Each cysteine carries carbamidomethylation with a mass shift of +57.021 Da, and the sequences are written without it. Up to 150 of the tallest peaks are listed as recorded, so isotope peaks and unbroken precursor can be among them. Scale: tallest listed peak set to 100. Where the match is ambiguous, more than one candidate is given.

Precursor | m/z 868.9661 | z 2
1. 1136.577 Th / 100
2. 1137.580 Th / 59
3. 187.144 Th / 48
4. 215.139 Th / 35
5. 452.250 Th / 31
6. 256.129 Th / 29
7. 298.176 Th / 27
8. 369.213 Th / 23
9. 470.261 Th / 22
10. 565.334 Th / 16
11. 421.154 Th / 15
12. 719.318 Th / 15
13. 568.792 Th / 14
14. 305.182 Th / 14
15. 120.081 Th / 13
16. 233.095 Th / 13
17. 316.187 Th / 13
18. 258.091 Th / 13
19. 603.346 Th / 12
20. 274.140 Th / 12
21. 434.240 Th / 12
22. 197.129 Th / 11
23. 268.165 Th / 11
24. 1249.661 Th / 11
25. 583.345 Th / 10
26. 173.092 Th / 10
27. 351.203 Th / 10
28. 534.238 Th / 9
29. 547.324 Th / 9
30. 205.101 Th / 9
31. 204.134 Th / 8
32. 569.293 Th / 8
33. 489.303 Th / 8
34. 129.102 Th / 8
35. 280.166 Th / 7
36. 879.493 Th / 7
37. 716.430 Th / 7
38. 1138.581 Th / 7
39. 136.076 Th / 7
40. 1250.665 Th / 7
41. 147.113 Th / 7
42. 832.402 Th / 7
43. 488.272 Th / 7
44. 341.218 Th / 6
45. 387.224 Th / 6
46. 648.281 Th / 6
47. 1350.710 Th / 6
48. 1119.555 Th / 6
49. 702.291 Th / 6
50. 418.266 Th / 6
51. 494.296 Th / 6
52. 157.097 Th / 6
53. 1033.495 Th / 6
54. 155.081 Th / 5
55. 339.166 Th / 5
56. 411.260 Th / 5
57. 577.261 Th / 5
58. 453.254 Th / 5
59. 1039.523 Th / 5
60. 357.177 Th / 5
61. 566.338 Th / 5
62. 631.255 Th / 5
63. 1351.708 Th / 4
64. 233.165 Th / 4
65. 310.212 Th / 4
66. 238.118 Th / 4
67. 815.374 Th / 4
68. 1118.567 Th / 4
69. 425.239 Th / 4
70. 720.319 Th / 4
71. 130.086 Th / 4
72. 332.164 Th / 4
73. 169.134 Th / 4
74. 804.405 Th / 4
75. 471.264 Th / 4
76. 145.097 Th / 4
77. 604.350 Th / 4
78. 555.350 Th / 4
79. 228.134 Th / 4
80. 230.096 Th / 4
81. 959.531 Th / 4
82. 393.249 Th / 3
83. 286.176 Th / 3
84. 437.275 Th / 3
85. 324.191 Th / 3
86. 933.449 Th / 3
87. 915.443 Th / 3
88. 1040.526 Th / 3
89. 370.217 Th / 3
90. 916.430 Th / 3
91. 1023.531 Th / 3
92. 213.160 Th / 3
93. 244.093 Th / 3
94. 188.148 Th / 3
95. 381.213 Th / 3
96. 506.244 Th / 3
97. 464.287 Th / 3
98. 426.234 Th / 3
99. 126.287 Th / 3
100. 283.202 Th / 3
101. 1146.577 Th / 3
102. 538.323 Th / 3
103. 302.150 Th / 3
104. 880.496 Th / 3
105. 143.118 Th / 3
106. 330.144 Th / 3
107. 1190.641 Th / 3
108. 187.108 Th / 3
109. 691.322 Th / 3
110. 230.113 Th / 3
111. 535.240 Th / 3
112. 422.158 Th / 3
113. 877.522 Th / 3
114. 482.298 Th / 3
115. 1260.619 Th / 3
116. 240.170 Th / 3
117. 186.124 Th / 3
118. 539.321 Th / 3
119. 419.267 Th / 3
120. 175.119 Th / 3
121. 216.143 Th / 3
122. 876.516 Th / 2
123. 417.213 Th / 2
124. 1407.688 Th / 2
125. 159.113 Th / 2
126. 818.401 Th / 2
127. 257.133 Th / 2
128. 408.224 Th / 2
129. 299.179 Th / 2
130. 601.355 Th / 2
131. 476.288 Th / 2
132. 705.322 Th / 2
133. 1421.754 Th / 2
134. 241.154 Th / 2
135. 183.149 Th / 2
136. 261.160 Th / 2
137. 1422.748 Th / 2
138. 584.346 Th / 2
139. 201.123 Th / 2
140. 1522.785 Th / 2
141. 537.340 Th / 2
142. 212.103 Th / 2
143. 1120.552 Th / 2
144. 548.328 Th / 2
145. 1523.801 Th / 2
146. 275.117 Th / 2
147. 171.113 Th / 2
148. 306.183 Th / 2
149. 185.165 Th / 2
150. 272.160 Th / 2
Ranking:
  TLTATLPCYLNALTGK: 0.99
Mods: only the fixed ones | Elemental formula: C77H129N19O24S | Precursor neutral mass: 1735.918 Da | Residues the ladder does not order: T1-L2
Peaks accounted for: 1136.577 [y(10)]; 1137.580 [y(10) isotope]; 187.144 [a(2)]; 215.139 [b(2)]; 256.129 [TAT-H2O internal]; 298.176 [b(3)-H2O]; 369.213 [b(4)-H2O]; 470.261 [b(5)-H2O]; 421.154 [PCY internal]; 719.318 [PCYLNA internal]; 568.792 [y(10)++]; 305.182 [y(3)]; 316.187 [b(3)]; 258.091 [PC internal]; 603.346 [y(6)]; 274.140 [TAT internal]; 197.129 [b(2)-H2O]; 268.165 [LTA-H2O internal]; 1249.661 [y(11)]; 583.345 [b(6)-H2O]; 173.092 [TA internal]; 534.238 [LPCY internal]; 204.134 [y(2)]; 569.293 [y(10)++ isotope]; 489.303 [y(5)]; 129.102 [y(1)-H2O]; 879.493 [y(8)]; 716.430 [y(7)]; 1138.581 [y(10) 2nd isotope]; 136.076 [imm(Y)]; 1250.665 [y(11) isotope]; 147.113 [y(1)]; 488.272 [b(5)]; 387.224 [b(4)]; 648.281 [PCYLN internal]; 1350.710 [y(12)]; 1119.555 [y(10)-NH3]; 418.266 [y(4)]; 155.081 [TA-H2O internal]; 1039.523 [y(9)]; 1351.708 [y(12) isotope]; 1118.567 [y(10)-H2O]; 720.319 [PCYLNA internal isotope]; 130.086 [y(1)-NH3]; 471.264 [b(5)-H2O isotope]; 145.097 [TA-CO internal]; 604.350 [y(6) isotope]; 228.134 [LN internal]; 230.096 [PC-CO internal]; 286.176 [LTA internal]; 1040.526 [y(9) isotope]; 370.217 [b(4)-H2O isotope]; 188.148 [a(2) isotope]; 880.496 [y(8) isotope]; 187.108 [y(2)-NH3]; 535.240 [LPCY internal isotope]; 422.158 [PCY internal isotope]; 186.124 [y(2)-H2O]; 419.267 [y(4) isotope]; 216.143 [b(2) isotope]; 257.133 [TAT-H2O internal isotope]; 299.179 [b(3)-H2O isotope]; 601.355 [b(6)]; 1421.754 [y(13)]; 1422.748 [y(13) isotope]; 584.346 [b(6)-H2O isotope]; 1522.785 [y(14)]; 1120.552 [y(10)-NH3 isotope]; 1523.801 [y(14) isotope]; 306.183 [y(3) isotope]; 272.160 [LTG internal]

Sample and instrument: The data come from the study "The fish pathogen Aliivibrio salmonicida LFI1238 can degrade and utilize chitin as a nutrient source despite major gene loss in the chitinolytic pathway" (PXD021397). This one is from Aliivibrio salmonicida LFI1238. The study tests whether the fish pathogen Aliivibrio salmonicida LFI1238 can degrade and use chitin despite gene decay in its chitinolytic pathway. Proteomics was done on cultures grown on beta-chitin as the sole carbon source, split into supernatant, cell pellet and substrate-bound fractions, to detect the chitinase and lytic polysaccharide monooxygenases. The sample: strain: LFI1238; medium: minimal medium with 1% beta-chitin as sole carbon source; time: mid-exponential phase. Protease used: trypsin. Instrument: Q Exactive; fragmentation: HCD.